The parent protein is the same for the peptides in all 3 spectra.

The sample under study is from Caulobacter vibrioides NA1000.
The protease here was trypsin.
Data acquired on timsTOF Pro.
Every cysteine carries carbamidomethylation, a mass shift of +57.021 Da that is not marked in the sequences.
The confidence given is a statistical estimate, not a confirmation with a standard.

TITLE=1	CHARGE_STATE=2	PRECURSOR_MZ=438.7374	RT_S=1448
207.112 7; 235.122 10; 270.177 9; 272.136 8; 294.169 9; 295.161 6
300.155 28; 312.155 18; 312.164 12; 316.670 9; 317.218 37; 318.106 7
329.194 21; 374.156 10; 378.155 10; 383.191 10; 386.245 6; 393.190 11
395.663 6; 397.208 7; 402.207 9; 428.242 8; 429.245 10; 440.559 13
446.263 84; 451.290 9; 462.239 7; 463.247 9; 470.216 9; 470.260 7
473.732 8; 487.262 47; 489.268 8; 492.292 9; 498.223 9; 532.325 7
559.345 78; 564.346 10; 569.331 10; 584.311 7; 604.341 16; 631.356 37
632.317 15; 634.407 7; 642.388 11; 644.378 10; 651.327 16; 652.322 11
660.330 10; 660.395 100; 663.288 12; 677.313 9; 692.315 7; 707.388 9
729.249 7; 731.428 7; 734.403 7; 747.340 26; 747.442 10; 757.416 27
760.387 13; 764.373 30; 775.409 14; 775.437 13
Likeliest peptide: TDTLEGLK
How sure: almost certain
Fragment assignments:
317.218  y3
446.263  y4
559.345  y5
660.395  y6
775.409  y7
642.388  y6-18
757.416  y7-18
300.155  LEG internal

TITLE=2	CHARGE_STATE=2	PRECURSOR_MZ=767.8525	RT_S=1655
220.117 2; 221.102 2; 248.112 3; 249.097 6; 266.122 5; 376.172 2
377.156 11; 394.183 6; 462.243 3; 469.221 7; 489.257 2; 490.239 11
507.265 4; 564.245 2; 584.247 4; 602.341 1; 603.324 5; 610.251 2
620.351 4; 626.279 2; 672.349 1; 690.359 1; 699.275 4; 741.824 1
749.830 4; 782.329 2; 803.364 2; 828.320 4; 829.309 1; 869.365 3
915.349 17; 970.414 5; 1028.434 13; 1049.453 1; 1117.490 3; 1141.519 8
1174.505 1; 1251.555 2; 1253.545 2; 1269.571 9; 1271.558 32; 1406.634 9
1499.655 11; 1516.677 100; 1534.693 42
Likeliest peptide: QHQLLSEDDYMR
How sure: almost certain
Fragment assignments:
469.221  y3
584.247  y4
699.275  y5
828.320  y6
915.349  y7
1028.434  y8
1141.519  y9
1269.571  y10
1406.634  y11
266.122  b2
394.183  b3
507.265  b4
620.351  b5
1251.555  y10-18
248.112  b2-18
249.097  b2-17
376.172  b3-18
377.156  b3-17
489.257  b4-18
490.239  b4-17
602.341  b5-18
603.324  b5-17
690.359  b6-17
1049.453  b9-17
1534.693  p

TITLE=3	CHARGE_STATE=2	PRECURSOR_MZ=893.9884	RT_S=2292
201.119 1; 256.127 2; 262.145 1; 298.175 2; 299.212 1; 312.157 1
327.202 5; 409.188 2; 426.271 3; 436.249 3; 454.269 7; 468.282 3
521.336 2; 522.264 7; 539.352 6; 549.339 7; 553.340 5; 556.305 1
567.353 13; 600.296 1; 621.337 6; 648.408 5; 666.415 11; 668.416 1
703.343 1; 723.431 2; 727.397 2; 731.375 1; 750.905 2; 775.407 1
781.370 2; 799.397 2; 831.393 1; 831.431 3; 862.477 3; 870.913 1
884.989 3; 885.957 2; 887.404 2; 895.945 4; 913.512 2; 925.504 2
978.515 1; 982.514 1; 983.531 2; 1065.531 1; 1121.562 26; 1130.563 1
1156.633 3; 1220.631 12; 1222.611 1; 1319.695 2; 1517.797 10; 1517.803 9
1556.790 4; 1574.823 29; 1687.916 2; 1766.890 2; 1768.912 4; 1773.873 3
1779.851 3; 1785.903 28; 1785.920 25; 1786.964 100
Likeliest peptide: VIGPTVVGSDGALVIM[+15.9949]SR
How sure: almost certain
Fragment assignments:
409.188  y3
522.264  y4
621.337  y5
862.477  y8
1121.562  y11
1220.631  y12
1319.695  y13
1517.797  y15
1574.823  y16
1687.916  y17
468.282  b5
567.353  b6
666.415  b7
723.431  b8
925.504  b10
982.514  b11
913.512  y9-64
1156.633  y12-64
750.905  y15-17^2
1556.790  y16-18
549.339  b6-18
648.408  b7-18
539.352  a6
884.989  p-18^2
1786.964  p
256.127  GPT internal
298.175  PTV internal
454.269  PTVVG internal

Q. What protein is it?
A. DNA-directed RNA polymerase subunit beta' (rpoC, Q9AAU1).

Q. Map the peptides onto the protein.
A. QHQLLSEDDYMR (157-168), VIGPTVVGSDGALVIMSR (955-972), TDTLEGLK (1337-1344).

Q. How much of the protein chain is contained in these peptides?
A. Coverage 3% (38/1396 residues).